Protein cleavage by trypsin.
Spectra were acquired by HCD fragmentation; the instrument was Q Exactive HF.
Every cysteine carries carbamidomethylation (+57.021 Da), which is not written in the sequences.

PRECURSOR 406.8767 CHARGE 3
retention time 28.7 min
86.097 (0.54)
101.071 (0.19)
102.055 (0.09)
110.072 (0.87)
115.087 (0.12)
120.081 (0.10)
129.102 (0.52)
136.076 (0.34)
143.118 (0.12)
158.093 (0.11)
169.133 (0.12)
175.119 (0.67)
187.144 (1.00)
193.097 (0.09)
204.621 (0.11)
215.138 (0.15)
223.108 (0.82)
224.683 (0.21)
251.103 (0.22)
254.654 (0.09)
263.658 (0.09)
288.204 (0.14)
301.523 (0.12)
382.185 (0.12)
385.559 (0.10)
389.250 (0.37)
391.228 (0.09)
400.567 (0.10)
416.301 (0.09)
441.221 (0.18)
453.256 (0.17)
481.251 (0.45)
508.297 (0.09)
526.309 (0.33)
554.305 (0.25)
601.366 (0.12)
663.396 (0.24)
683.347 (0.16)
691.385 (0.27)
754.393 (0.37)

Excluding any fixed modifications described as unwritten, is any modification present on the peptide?
The answer is no.

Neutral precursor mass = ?
That works out to 1217.608 Da: (m/z − 1.00728) × 3.

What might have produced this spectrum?
TLSYAELHER
Conf.: near certain

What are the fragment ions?
- 175.12: y1
- 441.22: y3
- 554.31: y4
- 683.35: y5
- 215.14: b2
- 158.09: y1-NH3
- 187.14: a2
- 223.11: internal-SY-CO
- 251.10: internal-SY
- 86.10: imm. L/I
- 102.06: imm. E
- 110.07: imm. H
- 136.08: imm. Y

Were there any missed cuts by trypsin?
None were missed.

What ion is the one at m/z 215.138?
m/z 215.138 corresponds to b2, i.e. the first 2 residues (TL), charge 1+.

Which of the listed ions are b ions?
b2.